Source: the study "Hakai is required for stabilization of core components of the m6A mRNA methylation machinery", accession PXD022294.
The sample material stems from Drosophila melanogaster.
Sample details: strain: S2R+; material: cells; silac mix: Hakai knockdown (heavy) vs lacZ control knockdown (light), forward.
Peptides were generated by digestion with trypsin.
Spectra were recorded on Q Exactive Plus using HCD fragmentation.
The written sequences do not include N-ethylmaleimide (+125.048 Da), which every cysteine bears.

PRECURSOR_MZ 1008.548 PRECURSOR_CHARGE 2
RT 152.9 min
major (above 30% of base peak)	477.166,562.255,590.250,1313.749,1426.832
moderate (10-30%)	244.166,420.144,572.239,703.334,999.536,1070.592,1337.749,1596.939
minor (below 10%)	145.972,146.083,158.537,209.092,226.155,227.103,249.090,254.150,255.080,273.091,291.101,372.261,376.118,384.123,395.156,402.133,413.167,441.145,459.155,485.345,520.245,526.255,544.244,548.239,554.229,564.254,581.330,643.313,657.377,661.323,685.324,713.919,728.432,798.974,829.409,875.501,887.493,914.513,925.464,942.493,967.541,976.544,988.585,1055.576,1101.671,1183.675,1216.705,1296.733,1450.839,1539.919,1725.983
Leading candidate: (ac)-M(ox)TEGILPDILFNELKPK
Confidence: strong, 85%
Lower-ranked matches: another sequence or form [very weak, 15%]
PTMs: acetylation on the N-terminus and oxidation on M1 | Calculated mass: 2015.0649 Da | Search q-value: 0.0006 | Organism: Drosophila melanogaster
Annotation: y2 244.166, y3 372.261, y4 485.345, y6 728.432, y7 875.501, y8 988.585, y9 1101.671, y10 1216.705, y11 1313.749, y11(2+) 657.377, y12 1426.832, y12(2+) 713.919, y13 1539.919, y14 1596.939, y14(2+) 798.974, y15 1725.983, b2 291.101, b3 420.144, b4 477.166, b5 590.250, b6 703.334, y2-H2O 226.155, y11-NH3 1296.733, b2-CH4SO 227.103, b2-H2O 273.091, b3-H2O 402.133, b4-CH4SO 413.167, b4-H2O 459.155, b5-CH4SO 526.255, b5-H2O 572.239, b6-H2O 685.324, a5 562.255, precursor-CH4SO(2+) 976.544, precursor-H2O(2+) 999.536